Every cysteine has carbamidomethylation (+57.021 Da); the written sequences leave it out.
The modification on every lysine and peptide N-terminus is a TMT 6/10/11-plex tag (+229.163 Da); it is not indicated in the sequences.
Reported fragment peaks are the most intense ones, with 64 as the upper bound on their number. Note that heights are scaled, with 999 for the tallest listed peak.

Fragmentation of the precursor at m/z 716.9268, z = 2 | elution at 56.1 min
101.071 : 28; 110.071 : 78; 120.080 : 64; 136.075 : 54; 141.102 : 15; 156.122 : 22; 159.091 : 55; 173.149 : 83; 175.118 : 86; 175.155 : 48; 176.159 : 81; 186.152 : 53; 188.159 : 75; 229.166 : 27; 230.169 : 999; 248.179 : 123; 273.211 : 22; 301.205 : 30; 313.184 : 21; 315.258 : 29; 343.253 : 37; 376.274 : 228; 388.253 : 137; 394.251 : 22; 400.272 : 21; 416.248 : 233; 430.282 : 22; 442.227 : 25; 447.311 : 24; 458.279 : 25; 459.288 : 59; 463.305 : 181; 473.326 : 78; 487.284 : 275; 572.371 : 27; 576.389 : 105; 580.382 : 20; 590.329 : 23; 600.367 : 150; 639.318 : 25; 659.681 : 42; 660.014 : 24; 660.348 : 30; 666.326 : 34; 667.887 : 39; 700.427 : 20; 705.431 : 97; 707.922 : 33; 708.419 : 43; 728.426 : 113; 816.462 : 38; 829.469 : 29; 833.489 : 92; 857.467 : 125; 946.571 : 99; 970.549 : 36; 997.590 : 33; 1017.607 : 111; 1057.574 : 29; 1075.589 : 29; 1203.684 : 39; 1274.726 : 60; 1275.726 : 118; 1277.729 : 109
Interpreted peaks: 230.169 = tag ion, 487.284 = b(2), 416.248 = b(1), 376.274 = y(1), 463.305 = y(2), 600.367 = b(3), 388.253 = a(1), 857.467 = b(5), 728.426 = b(4), 1017.607 = y(7), 576.389 = y(3), 946.571 = y(6), 705.431 = y(4), 833.489 = y(5), 459.288 = a(2), 159.091 = Imm-W, 708.419 = precursor-NH3 2+, 816.462 = y(5)-NH3, 970.549 = b(6), 707.922 = precursor-H2O 2+, 1057.574 = b(7), 829.469 = a(5), 101.071 = Imm-Q, 572.371 = a(3), 442.227 = int ALQE, 313.184 = int ALQ, 700.427 = a(4)
Top hit: WALQELSK
Confidence: 99%
Not ruled out: none
Monoisotopic mass: 1431.8491 Da; Precursor error: -7.0 ppm; Intensity explained: 66%; Bond coverage: 7 of 7; Protein match: HAUS augmin-like complex subunit 4 (Haus4, Q8BFT2); Observed mass: 1431.839 Da; Order not shown by the fragments: none

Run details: The sample material stems from Mus musculus. Conditions of this sample: material: CD4+ T cell blasts; extract: streptavidin affinity purification; mixed: p110δ-AviTag vs control pull-down, unstimulated vs TCR-stimulated. Proteolysis: trypsin. These are HCD spectra acquired on Q Exactive Plus.